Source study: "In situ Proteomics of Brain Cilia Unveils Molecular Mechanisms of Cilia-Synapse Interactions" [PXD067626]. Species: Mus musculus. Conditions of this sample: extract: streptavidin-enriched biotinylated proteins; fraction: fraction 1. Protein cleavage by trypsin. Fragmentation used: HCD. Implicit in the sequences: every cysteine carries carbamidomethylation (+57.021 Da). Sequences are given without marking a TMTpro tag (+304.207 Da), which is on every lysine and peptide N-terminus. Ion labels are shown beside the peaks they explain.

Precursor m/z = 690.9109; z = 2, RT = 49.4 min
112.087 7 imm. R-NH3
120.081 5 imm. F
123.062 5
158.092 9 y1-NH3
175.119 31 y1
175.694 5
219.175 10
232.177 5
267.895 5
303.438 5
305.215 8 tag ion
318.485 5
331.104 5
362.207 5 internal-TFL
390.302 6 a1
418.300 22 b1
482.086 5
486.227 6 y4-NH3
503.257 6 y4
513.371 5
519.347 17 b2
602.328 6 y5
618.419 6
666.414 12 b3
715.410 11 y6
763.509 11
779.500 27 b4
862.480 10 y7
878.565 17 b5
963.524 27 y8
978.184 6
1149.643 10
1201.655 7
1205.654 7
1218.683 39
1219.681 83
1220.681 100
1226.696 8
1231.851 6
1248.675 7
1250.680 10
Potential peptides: {"ITFLVAQER": "99%"}
Mods: only the fixed ones; Calculated mass: 1379.8097 Da; Mass error: -1.8 ppm; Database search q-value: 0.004; Observed mass: 1379.807 Da; Order not fixed by the main ion series: A6-E8